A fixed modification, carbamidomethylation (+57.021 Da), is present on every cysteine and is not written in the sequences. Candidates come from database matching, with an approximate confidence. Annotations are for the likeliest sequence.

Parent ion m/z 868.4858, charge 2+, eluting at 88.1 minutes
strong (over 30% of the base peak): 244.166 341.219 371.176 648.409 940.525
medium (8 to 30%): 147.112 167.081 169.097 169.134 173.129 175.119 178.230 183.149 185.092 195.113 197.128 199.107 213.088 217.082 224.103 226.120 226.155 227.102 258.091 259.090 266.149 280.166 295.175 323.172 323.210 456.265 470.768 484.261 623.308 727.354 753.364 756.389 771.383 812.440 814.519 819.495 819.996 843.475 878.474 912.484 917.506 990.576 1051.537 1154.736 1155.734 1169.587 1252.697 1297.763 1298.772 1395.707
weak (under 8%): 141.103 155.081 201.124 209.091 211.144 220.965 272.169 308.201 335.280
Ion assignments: {"147.11": "y1 +K", "244.17": "y2 +P", "341.22": "y3 +P", "648.41": "y6 +PPL", "1252.70": "y11", "211.14": "b2 +LP", "371.18": "b3 +C", "484.26": "b4 +L", "226.16": "y2-H2O", "323.21": "y3-H2O", "1154.74": "y11-H3PO4", "990.58": "b9-H3PO4", "1297.76": "b12-H3PO4", "183.15": "a2", "456.27": "a4", "819.50": "parent-H3PO4++", "1155.73": "y11-H3PO4 isotope", "1298.77": "b12-H3PO4 isotope"}
Candidate sequences:
1. LPCLPVKLS(ph)PPLPPK (99%)
Formula: C79H135N18O21PS
Theoretical neutral mass: 1734.9508 Da
Explained intensity: 42%
Cleavages seen: 7 of 14
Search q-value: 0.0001
Protein's organism: Mus musculus

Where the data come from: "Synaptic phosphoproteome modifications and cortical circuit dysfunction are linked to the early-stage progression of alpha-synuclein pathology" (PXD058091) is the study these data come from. Sample species: Mus musculus. Sample conditions: strain: C57; material: sensorimotor cortex homogenate; treatment: monomeric alpha-synuclein (control); time: 3 months post-injection; extract: phosphopeptide enrichment (PolyMAC). Enzyme: trypsin. The measurements used Orbitrap Fusion Lumos as the mass spectrometer and HCD for fragmentation.